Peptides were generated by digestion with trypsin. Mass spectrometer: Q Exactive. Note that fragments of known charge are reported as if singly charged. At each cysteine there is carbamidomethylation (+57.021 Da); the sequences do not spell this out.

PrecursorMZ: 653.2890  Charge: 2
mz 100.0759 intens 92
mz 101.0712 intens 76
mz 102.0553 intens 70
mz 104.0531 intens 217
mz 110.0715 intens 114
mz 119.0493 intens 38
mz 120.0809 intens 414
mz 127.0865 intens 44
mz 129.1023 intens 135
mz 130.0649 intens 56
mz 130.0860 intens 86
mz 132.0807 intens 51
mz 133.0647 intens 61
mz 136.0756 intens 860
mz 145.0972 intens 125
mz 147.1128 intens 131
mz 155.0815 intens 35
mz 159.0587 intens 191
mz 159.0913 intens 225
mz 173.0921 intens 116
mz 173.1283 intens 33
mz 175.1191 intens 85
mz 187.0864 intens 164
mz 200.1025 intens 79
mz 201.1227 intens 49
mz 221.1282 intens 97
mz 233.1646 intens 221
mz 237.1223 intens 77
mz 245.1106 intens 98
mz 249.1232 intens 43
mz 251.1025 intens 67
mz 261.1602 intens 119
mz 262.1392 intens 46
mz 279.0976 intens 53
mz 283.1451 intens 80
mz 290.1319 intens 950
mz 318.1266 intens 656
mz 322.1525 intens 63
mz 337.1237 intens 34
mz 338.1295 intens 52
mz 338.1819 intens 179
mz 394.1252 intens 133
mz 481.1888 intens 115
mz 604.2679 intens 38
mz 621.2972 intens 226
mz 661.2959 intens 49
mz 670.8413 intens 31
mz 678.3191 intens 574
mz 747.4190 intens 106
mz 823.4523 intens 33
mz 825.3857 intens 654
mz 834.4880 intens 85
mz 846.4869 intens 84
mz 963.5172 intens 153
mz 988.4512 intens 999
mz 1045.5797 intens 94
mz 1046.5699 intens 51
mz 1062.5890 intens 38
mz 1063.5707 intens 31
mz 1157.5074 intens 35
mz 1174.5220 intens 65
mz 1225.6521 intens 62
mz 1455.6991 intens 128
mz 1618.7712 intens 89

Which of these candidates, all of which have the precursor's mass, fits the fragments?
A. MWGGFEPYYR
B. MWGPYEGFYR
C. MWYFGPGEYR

C, sequence MWYFGPGEYR. Matched b and y ions stand at 5 for A, 5 for B and 9 for C.

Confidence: firm, 99%
Ions assigned: 102.0553 -> E immonium, 104.0531 -> M immonium, 120.0809 -> F immonium, 127.0865 -> internal GP-CO, 136.0756 -> Y immonium, 155.0815 -> internal GP, 159.0913 -> W immonium, 175.1191 -> y1, 290.1319 -> a2, 318.1266 -> b2, 338.1819 -> y2, 481.1888 -> b3, 604.2679 -> y5-NH3, 621.2972 -> y5, 661.2959 -> y6-NH3, 678.3191 -> y6, 825.3857 -> y7, 988.4512 -> y8, 1157.5074 -> y9-NH3, 1174.5220 -> y9